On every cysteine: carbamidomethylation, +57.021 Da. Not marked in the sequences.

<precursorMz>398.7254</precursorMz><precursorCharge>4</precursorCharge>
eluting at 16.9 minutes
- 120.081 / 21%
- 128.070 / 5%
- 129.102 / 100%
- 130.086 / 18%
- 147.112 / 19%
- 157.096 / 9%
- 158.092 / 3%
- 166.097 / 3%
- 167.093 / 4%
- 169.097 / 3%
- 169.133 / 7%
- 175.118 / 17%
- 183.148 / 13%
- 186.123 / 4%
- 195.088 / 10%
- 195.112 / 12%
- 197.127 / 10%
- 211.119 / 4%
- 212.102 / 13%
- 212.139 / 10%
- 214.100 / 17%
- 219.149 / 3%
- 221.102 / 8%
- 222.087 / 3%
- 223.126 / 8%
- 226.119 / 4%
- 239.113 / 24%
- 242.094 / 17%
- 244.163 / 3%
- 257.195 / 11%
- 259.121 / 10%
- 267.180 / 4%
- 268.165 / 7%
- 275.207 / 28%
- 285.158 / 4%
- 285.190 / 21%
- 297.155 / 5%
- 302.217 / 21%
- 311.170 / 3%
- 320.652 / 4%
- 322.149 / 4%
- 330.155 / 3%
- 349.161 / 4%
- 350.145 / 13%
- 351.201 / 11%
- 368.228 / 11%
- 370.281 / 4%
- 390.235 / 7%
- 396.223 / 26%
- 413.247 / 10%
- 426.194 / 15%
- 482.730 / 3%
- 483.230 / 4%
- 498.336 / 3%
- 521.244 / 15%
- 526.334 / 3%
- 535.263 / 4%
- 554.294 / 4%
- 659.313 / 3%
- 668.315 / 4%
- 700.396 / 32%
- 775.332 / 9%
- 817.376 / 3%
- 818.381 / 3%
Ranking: {"KGVQLQTHPNVDKK": 0.99}
Modifications: none | Error: -7.3 ppm | Matched intensity: 47% | Cleavages seen: 8 of 13 | Organism: Mus musculus | Residues the ladder does not order: K1-G2, Q6-H8, P9-V11
Fragment assignments:
y1-18	129.102
y6	700.396
y2	275.207
b4-17	396.223
b3	285.190
y1	147.112
y1-17	130.086
internal PNVD	426.194
a3	257.195
b4	413.247
b3-17	268.165
y3	390.235
b2	186.123
internal PNVDK	554.294
b3-18	267.180
internal HPN	349.161
internal PNV	311.170
b5	526.334
b2-17	169.097
a5	498.336

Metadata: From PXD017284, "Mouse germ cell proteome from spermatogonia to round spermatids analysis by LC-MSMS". Species sampled: Mus musculus. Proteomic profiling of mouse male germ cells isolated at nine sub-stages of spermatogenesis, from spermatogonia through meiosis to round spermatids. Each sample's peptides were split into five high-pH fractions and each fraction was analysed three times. Sample details: material: male germ cells; fraction: fraction 5. Proteolysis was carried out with trypsin. Recorded with HCD fragmentation (instrument: Q Exactive HF).